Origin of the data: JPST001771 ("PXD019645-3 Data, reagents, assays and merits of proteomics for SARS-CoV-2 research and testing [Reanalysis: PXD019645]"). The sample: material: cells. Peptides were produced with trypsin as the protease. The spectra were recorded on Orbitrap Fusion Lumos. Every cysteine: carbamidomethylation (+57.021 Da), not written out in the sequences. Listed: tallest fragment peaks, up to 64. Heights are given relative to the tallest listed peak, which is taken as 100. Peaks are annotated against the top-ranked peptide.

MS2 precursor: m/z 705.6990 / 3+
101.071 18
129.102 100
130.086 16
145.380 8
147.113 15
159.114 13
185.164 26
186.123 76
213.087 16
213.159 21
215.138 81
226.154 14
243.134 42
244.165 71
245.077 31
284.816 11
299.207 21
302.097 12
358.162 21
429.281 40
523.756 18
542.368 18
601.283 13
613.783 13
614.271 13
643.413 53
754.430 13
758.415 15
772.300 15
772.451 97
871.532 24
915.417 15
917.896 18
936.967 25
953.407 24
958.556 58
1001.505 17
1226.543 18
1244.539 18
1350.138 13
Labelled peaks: {"y1 +K": 147.113, "y2 +P": 244.165, "y4 +GK": 429.281, "y5 +L": 542.368, "y6 +T": 643.413, "y7 +E": 772.451, "y8 +V": 871.532, "y9 +S": 958.556, "y14++": 758.415, "y17++ +DEL": 936.967, "y18++ +E": 1001.505, "b2 +LE": 243.134, "b3 +D": 358.162, "y1-H2O": 129.102, "y1-NH3": 130.086, "y2-H2O": 226.154, "b11-H2O": 1226.543, "b11-H2O++": 613.783, "b11-NH3++": 614.271, "a2": 215.138, "int GK": 186.123, "int ED": 245.077, "int LGK": 299.207, "int DDA": 302.097, "imm Q": 101.071}
Peptide call: LEDELKDDAQSVETLGKPK
Confidence in the match: 99%
Theoretical neutral mass: 2114.0743 Da
Error: +0.4 ppm
Share of listed intensity explained: 79%
Bonds covered: 12 of 18
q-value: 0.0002